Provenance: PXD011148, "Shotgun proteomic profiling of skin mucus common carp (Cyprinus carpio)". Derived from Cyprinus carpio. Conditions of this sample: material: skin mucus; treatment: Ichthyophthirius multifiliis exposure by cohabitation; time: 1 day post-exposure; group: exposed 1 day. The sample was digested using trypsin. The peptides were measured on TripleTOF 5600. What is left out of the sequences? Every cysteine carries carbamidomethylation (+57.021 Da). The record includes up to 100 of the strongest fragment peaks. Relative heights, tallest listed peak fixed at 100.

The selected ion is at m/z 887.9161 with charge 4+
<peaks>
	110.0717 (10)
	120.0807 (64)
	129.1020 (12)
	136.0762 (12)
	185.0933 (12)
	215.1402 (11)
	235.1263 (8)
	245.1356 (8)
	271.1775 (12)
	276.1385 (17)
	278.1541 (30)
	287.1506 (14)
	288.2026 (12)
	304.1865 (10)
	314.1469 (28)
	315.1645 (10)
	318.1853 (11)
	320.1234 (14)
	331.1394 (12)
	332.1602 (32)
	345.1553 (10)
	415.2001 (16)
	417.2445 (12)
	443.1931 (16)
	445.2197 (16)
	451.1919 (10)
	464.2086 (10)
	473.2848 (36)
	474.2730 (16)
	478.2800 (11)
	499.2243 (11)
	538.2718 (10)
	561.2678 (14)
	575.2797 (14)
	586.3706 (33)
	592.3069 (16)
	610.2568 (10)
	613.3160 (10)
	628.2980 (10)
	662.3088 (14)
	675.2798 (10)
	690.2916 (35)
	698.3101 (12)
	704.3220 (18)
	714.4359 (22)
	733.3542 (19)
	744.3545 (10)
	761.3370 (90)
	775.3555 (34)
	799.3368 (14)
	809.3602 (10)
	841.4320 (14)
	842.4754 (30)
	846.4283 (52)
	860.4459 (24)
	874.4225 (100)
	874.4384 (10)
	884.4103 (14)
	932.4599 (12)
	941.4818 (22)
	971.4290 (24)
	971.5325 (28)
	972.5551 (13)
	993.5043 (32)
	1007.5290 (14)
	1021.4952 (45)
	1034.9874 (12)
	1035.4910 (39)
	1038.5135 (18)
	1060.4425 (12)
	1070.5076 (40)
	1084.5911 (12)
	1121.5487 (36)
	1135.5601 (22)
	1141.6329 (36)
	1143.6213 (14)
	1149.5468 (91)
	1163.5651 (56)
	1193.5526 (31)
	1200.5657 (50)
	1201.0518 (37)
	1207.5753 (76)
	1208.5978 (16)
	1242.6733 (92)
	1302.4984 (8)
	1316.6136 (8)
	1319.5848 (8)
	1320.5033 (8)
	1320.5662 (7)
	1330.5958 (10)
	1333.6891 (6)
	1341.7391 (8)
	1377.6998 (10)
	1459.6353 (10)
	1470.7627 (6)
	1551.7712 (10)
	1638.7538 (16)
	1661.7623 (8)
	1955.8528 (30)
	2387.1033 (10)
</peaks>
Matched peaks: 110.0717 (immonium H), 120.0807 (immonium F), 271.1775 (y2-NH3), 288.2026 (y2), 415.2001 (a4), 443.1931 (b4), 575.2797 (y9 2+), 761.3370 (y12-H2O 2+), 971.4290 (y16 2+), 1035.4910 (y8), 1149.5468 (y9), 1200.5657 (b21 2+), 1661.7623 (b15-NH3)
Possible peptides:
1) [Gln->pyro-Glu]-QISMTEALNRDDIHAAFICTENTNHEEHIR	60%